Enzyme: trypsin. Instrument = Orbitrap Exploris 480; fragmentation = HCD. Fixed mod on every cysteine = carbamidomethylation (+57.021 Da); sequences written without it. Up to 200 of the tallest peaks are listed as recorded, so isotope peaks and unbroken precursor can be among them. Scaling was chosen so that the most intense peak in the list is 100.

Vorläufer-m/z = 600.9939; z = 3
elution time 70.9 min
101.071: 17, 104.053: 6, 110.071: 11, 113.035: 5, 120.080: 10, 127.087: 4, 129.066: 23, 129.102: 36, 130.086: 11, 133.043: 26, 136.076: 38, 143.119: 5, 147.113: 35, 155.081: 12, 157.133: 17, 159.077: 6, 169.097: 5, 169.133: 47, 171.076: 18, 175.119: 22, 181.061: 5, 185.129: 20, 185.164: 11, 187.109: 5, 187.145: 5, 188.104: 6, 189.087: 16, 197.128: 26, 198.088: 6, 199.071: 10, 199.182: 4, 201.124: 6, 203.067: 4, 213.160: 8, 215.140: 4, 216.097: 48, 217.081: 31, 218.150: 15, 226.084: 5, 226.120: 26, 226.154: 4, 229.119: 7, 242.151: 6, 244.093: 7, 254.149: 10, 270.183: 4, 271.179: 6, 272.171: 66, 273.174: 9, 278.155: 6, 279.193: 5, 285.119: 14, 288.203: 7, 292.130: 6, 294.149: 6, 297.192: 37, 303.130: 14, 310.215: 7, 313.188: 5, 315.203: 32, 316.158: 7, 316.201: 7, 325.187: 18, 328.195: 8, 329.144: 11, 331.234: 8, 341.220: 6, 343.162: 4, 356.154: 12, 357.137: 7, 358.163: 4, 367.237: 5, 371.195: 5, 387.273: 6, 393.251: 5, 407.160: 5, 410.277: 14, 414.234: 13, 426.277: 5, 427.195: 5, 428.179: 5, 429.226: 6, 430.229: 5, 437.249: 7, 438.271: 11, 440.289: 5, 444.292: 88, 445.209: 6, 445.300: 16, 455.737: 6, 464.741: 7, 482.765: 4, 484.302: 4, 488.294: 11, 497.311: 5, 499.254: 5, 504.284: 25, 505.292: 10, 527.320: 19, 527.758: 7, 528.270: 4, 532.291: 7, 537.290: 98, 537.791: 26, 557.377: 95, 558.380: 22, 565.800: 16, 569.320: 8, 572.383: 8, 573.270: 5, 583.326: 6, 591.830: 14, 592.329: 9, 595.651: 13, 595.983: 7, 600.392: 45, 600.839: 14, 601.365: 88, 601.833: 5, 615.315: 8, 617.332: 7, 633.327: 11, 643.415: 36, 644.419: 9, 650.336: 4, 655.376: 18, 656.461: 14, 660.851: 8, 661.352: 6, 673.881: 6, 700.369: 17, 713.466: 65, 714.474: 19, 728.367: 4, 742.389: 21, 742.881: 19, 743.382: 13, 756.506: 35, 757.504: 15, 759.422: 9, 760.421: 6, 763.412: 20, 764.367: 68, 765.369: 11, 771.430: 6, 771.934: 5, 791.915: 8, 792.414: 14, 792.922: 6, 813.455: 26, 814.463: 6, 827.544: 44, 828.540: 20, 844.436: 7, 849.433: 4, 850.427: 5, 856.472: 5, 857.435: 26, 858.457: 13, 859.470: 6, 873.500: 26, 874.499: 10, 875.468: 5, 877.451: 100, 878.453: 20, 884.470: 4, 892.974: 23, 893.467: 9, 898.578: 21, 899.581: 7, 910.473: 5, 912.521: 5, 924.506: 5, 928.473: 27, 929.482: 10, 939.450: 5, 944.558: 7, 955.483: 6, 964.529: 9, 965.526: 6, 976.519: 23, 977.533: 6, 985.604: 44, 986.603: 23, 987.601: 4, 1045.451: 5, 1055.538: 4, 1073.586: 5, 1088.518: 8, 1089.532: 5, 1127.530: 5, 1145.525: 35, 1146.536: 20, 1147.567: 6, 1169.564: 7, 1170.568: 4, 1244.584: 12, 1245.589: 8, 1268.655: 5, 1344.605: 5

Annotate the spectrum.
y5 = 557.377, y4 = 444.292, y7 = 713.466, b11 = 1145.525, b9 = 928.473, imm. C(cam) = 133.043, b8 = 857.435, y8 = 873.500, y1 = 175.119, y5 13C = 558.380, b11 13C = 1146.536, b5 = 527.320, y7 13C = 714.474, b6 = 655.376, imm. Q = 101.071, y4 13C = 445.300, b4 = 414.234, b12 = 1244.584, b9 13C = 929.482, y8 13C = 874.499, b6++ = 328.195, b12 13C = 1245.589, b9++ = 464.741, y8++ = 437.249, y2 = 288.203, y3 = 387.273, VLQ internal = 341.220, b9-H2O++ = 455.737, b8++ = 429.226, y2-NH3 = 271.179, b11++ = 573.270, b2-NH3 = 169.097, y8-NH3 = 856.472, y5++ = 279.193, GVL internal = 270.183

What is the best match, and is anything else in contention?
KGEVLQSDACGVLGVIR (confidence 0.99)
Probable co-eluting peptide: AGPVLMEPIM(ox)K (2+), giving b2 = 129.066, y1 = 147.113, b3 = 226.120, y2 = 294.149, b4 = 325.187, b5 = 438.271, y4 = 504.284, y5 = 633.327, y6 = 764.367, y7 = 877.451, y8 = 976.519